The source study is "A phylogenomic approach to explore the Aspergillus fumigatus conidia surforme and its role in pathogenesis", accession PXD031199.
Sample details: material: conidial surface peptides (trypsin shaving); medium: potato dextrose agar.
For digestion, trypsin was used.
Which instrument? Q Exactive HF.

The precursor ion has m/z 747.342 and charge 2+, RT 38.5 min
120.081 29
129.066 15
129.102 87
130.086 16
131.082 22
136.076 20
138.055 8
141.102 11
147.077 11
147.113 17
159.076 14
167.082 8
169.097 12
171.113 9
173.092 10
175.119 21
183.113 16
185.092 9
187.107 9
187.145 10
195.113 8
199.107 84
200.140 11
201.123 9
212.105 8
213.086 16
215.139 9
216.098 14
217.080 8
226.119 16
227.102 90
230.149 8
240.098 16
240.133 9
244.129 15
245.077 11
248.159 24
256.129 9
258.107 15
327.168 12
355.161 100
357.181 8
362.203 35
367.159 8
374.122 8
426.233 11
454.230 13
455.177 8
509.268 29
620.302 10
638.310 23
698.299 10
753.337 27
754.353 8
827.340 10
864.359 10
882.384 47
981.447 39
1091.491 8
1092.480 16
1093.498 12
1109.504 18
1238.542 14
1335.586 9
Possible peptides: {"SAPEQVEDEFNTK": 0.99}
Modified residues: none; Molecular formula: C63H96N16O26; Theoretical neutral mass: 1492.6682 Da; Explained intensity: 52%; Bond coverage: 11 of 12; Order taken from the database: S1-A2
Annotated peaks: 147.113 = y1, 248.159 = y2, 362.203 = y3, 509.268 = y4, 638.310 = y5, 753.337 = y6, 882.384 = y7, 981.447 = y8, 1109.504 = y9, 1238.542 = y10, 1335.586 = y11, 159.076 = b2, 256.129 = b3, 129.102 = y1-H2O, 130.086 = y1-NH3, 230.149 = y2-H2O, 620.302 = y5-H2O, 864.359 = y7-H2O, 1091.491 = y9-H2O, 1092.480 = y9-NH3, 367.159 = b4-H2O, 131.082 = a2, 355.161 = internal-PEQ, 454.230 = internal-PEQV, 698.299 = internal-PEQVED, 120.081 = Imm-F